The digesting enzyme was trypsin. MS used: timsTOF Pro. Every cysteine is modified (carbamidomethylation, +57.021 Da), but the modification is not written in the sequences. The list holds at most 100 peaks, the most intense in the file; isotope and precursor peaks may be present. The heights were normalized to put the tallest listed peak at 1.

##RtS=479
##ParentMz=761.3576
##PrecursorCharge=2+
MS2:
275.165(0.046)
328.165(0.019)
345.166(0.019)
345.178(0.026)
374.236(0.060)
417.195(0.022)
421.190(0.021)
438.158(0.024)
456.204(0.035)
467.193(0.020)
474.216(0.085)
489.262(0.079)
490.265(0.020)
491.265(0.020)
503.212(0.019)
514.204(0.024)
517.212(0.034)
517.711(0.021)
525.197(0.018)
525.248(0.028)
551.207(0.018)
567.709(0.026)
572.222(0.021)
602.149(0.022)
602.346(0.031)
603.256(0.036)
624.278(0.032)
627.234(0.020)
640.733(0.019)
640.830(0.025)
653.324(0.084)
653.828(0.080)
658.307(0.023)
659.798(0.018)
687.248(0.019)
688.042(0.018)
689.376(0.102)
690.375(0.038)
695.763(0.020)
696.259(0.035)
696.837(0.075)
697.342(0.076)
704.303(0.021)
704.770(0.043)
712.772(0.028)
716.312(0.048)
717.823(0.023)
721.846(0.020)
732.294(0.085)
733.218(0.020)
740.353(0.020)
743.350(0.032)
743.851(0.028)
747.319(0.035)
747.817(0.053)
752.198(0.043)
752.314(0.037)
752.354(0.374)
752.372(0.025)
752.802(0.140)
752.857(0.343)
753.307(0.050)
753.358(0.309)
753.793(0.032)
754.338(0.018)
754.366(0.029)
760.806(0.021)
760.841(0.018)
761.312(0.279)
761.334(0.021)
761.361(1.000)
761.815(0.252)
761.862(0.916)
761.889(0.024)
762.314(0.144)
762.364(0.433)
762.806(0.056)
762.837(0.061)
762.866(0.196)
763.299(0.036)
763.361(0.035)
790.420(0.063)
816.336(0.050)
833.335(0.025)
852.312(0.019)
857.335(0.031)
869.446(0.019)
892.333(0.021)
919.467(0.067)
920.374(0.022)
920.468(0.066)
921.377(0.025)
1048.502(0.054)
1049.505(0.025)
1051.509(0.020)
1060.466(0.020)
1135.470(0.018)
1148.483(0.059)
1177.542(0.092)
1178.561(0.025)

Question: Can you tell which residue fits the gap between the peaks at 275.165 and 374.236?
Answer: That is a gap of 99.071, so it matches valine (V) (residue mass 99.068).

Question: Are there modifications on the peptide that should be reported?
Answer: No, nothing to report.

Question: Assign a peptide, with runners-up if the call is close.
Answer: ESKEEETSIDVAGK, probability 99%

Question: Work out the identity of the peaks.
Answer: 275.17: y3, 345.18: b3, 374.24: y4, 417.20: internal TSID, 456.20: b4-H2O, 474.22: b4, 489.26: y5, 490.27: y5 M+1, 602.35: y6, 603.26: b5, 624.28: b11^2, 653.32: y12^2, 653.83: y12^2 M+1, 659.80: b12^2, 689.38: y7, 690.38: y7 M+1, 696.84: y13^2, 697.34: y13^2 M+1, 704.30: a6, 732.29: b6, 752.35: precursor-H2O^2, 752.86: precursor-H2O^2 M+1, 753.36: precursor-H2O^2 M+2, 761.36: precursor^2, 761.86: precursor^2 M+1, 762.36: precursor^2 M+2, 762.87: precursor^2 M+3, 790.42: y8, 833.34: b7, 919.47: y9, 920.37: b8, 920.47: y9 M+1, 921.38: b8 M+1, 1048.50: y10, 1049.51: y10 M+1, 1148.48: b10, 1177.54: y11

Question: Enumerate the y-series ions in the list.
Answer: y3, y4, y5, y6, y7, y8, y9, y10, y11, y12 and y13.

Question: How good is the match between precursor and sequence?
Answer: Theoretical m/z 761.3676; mass error -13.1 ppm.

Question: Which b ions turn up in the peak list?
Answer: b3, b4, b5, b6, b7, b8, b10, b11 and b12.

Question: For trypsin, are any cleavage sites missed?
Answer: Missed sites: 1, after K3.